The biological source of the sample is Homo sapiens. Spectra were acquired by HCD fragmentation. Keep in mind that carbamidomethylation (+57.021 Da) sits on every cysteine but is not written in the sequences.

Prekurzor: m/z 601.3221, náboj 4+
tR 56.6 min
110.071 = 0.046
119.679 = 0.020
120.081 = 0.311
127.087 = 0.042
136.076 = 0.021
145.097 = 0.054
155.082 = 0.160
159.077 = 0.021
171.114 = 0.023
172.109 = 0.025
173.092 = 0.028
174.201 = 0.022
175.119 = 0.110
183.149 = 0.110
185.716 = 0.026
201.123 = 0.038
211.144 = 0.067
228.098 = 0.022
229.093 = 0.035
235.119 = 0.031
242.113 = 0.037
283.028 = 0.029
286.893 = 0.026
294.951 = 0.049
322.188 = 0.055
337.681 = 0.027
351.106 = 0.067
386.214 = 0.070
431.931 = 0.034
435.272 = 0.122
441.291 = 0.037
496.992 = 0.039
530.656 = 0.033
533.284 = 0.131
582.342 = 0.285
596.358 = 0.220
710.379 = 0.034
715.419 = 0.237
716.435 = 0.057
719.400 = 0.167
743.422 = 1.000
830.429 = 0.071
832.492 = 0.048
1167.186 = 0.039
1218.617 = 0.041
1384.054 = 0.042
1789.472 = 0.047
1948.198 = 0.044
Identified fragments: 175.12 [y1+], 322.19 [y2+], 435.27 [y3+], 582.34 [y4+], 719.40 [y5+], 832.49 [y6+], 1218.62 [y9+], 830.43 [y14++], 173.09 [b2+], 386.21 [b4+], 596.36 [b6+], 743.42 [b7+], 155.08 [b2-H2O+], 145.10 [a2+], 159.08 [internal TG], 183.15 [internal PL-CO], 201.12 [internal TV], 211.14 [internal PL], 242.11 [internal PGS], 110.07 [immonium H], 120.08 [immonium F]
Top hit: ATGRPLFPGSTVEEQLHFIFR
ID confidence: secure
PTMs: none; Chemical formula: C111H168N30O30; Precursor mass error: +2.1 ppm; Matched intensity: 71%; Cleavages seen: 11 of 20; Protein: Cyclin-dependent kinase 16 (CDK16, Q00536); Residues: 356-376; Organism: Homo sapiens; Observed mass: 2401.259 Da; Residues whose order the peaks leave open: A1-T2, G3-R4, P5-L6, P8-V12, E13-Q15